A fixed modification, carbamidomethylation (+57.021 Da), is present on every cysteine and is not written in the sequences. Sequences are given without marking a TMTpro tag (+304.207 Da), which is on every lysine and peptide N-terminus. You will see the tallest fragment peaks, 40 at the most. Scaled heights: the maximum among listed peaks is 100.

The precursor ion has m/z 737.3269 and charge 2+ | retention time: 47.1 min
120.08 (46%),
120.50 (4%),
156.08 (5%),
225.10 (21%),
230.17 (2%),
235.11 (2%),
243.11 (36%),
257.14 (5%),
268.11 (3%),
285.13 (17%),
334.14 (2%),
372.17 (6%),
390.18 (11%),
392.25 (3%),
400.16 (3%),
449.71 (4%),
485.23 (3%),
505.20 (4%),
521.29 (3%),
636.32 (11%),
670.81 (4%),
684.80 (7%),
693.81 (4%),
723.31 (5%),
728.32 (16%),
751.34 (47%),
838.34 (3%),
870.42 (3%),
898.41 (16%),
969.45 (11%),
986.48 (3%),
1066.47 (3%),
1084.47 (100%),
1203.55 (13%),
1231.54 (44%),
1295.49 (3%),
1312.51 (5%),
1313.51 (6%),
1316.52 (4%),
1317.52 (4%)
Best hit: SEDDFADFHS
Certainty: high
Alternative assignments: none
Modifications: only the fixed ones
Molecular formula: C58[13C]7H89N13[15N]2O24
Theoretical neutral mass: 1472.6380 Da
Explained intensity: 89%
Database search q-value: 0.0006
Organism: Mus musculus
Neutral mass: 1472.639 Da
Peptide ends: one end was not made by the enzyme
Ions assigned: 120.08 is imm F, 225.10 is y2-H2O, 243.11 is y2, 257.14 is int. FH-CO, 285.13 is int. FH, 334.14 is int. DFA, 372.17 is y3-H2O, 390.18 is y3, 392.25 is b1, 400.16 is int. DFH, 505.20 is y4, 521.29 is b2, 636.32 is b3, 684.80 is b9++, 723.31 is y6, 728.32 is precursor-H2O++, 751.34 is b4, 838.34 is y7, 870.42 is a5, 898.41 is b5, 969.45 is b6, 1066.47 is b7-H2O, 1084.47 is b7, 1203.55 is a8, 1231.54 is b8

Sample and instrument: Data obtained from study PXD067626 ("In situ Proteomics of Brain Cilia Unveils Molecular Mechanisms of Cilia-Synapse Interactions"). The material is from Mus musculus. Recorded for this sample: extract: streptavidin-enriched biotinylated proteins; fraction: fraction 1. Cleaved with trypsin. Fragmentation technique: HCD.